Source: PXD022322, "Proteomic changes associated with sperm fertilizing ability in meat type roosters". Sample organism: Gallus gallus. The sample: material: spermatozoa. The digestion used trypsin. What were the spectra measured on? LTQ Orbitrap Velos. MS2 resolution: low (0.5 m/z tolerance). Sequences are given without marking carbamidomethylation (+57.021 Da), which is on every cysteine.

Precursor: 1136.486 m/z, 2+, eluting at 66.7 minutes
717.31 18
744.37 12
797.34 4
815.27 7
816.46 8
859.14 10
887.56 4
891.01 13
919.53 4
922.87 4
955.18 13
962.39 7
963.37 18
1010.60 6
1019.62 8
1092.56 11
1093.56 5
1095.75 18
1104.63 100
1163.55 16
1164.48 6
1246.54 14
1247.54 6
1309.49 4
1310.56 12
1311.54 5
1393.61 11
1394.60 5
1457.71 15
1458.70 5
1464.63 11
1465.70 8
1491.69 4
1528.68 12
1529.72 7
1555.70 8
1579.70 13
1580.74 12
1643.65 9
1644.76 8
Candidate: SFEAGHDAFM(+15.99)AEFVYEYSR, 0.99
Formula: C103H138N24O33S; Explained intensity: 52%; Bonds covered: 13 of 18; Stretches of unproven order: S1-F2, Y15-R19
Peak labels: 717.31 = y5, 816.46 = y6, 963.37 = y7, 1092.56 = y8, 1163.55 = y9, 1310.56 = y10, 1457.71 = y11, 1528.68 = y12, 1643.65 = y13, 891.01 = y14^2, 919.53 = y15^2, 955.18 = y16^2, 1019.62 = y17^2, 744.37 = b7, 815.27 = b8, 962.39 = b9, 1309.49 = b12, 1555.70 = b14, 1010.60 = y17-H2O^2, 797.34 = b8-H2O, 1093.56 = y8 iso1, 1164.48 = y9 iso1, 1311.54 = y10 iso1, 1458.70 = y11 iso1, 1529.72 = y12 iso1, 1644.76 = y13 iso1